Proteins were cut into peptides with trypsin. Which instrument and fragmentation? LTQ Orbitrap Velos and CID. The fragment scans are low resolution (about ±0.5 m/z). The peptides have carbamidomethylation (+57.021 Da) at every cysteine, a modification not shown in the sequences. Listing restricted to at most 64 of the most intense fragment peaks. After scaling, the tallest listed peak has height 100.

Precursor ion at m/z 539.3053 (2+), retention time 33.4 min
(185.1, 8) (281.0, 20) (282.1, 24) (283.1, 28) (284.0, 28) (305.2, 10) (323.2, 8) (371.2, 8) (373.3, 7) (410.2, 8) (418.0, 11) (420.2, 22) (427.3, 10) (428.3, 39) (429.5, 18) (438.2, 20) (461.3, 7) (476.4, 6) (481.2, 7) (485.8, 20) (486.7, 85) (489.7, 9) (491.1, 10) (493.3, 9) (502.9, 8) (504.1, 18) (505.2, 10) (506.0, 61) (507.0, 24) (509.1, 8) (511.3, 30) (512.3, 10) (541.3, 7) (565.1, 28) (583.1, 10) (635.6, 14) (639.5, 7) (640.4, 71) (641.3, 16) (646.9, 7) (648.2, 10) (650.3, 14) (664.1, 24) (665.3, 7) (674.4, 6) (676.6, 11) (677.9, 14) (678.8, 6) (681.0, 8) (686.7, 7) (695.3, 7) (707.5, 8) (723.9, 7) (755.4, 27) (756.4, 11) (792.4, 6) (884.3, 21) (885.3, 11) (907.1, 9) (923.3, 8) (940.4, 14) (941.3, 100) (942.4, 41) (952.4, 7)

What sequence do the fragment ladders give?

With m/z 539.3053 and charge 2+, the precursor has a neutral mass of 1076.596 Da.

y ions in order from the C-terminus, measured from water plus a proton (19.018):
y? 185.1: +166.1 = an open gap
y? 284.0: +98.9 = V
y? 371.2: +87.2 = S
y? 428.3: +57.1 = G
y? 541.3: +113.0 = L/I
y? 640.4: +99.1 = V
y? 755.4: +115.0 = D
y? 884.3: +128.9 = E
y? 941.3: +57.0 = G
From the end of the y ladder to the whole peptide (MH+): 136.3 = an open gap

b ions in order from the N-terminus, measured from a proton (1.007):
b? 323.2: +322.2 = an open gap
b? 438.2: +115.0 = D
b? 650.3: +212.1 = a gap (could be D + P, or L/I + V, in either order)
b? 707.5: +57.2 = G
Final b -> MH+ less water: 352.1 = an open gap

Result: <gap 136.3>GEDVLGSV<gap 166.1>, incomplete where a mass is shown. L = Leu or Ile.

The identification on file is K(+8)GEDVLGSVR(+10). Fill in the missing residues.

The gap of 136.3 is K(+8), calculated 136.109.
The gap of 166.1 is R(+10), calculated 166.109.
Total: 1076.594 Da calculated, 1076.596 Da from the precursor.

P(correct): 99%
Interpreted peaks: 941.3 is y9, 640.4 is y6, 942.4 is y9 isotope, 428.3 is y4, 284.0 is y2, 755.4 is y7, 420.2 is b4-18, 884.3 is y8, 438.2 is b4, 641.3 is y6 isotope, 650.3 is b6, 756.4 is y7 isotope, 885.3 is y8 isotope, 305.2 is b3-18, 185.1 is y1, 323.2 is b3, 371.2 is y3, 707.5 is b7, 923.3 is y9-18, 541.3 is y5